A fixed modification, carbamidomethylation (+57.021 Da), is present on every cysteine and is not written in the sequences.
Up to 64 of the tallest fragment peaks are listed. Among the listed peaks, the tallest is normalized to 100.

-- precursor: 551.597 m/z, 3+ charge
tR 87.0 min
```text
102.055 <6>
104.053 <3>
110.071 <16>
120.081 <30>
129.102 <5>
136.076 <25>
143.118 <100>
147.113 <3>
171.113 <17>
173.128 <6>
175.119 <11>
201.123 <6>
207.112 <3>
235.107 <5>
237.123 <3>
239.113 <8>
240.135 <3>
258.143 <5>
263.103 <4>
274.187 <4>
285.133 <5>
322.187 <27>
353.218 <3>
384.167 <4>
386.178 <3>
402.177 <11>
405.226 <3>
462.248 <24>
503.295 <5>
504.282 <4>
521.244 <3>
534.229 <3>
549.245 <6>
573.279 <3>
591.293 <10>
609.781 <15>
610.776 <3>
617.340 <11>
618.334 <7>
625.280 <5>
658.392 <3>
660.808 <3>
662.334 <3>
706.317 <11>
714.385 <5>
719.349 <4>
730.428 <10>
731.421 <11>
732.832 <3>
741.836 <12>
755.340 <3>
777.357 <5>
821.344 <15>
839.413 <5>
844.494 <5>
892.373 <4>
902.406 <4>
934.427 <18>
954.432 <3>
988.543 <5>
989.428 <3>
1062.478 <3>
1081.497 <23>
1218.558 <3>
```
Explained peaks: 102.055 is imm(E); 104.053 is imm(M); 110.071 is imm(H); 120.081 is imm(F); 136.076 is imm(Y); 143.118 is a2; 171.113 is b2; 175.119 is y1; 239.113 is internal TH; 274.187 is y2; 285.133 is internal HF; 384.167 is internal YTH-18; 402.177 is internal YTH; 405.226 is y3; 462.248 is y4; 549.245 is internal YTHF; 573.279 is y5-18; 591.293 is y5; 609.781 is y10^2; 706.317 is y6; 719.349 is b6; 732.832 is y12-18^2; 741.836 is y12^2; 821.344 is y7; 934.427 is y8; 1062.478 is b9; 1081.497 is y9; 1218.558 is y10
Top candidate: GIYTHFLDDEGMVR
Match probability: 0.99
Other contenders: none found
Modifications: none; Chemical formula: C73H109N19O23S; Calculated mass: 1651.7664 Da; Bonds covered: 11 of 13; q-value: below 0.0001; Stretches of unproven order: G1-I2, Y3-T4

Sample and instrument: The protease here was trypsin. Fragment spectra were generated by HCD and measured on Orbitrap Exploris 480.